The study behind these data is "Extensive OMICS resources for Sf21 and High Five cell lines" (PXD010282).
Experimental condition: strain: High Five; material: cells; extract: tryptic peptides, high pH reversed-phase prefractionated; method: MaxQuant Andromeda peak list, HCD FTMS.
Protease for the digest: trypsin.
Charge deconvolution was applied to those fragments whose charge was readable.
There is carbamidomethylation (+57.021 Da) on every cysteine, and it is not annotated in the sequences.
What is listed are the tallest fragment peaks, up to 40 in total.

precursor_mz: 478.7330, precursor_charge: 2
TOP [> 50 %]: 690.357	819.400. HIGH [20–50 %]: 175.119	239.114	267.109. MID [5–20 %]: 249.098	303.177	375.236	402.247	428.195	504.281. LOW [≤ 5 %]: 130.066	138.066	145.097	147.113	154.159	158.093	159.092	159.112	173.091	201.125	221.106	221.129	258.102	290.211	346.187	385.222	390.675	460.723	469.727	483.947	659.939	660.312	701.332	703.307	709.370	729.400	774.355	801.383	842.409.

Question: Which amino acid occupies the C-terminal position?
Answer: R, arginine.

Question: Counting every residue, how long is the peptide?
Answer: The peptide is 7 residues long.

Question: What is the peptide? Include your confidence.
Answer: HEWESLR (firm, 99%)

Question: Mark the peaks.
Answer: y1-NH3 = 158.093, immonium W = 159.092, y1 = 175.119, internal-SL = 201.125, a2 = 239.114, b2-H2O = 249.098, b2 = 267.109, y3 = 375.236, precursor-H2O(2+) = 469.727, y4 = 504.281, y5 = 690.357, y6-H2O = 801.383, y6 = 819.400

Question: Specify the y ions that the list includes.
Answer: y1, y3, y4, y5 and y6.

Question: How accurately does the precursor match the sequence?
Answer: The deviation from the calculated m/z of 478.7329 is +0.3 ppm.

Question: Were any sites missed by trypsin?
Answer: No, none.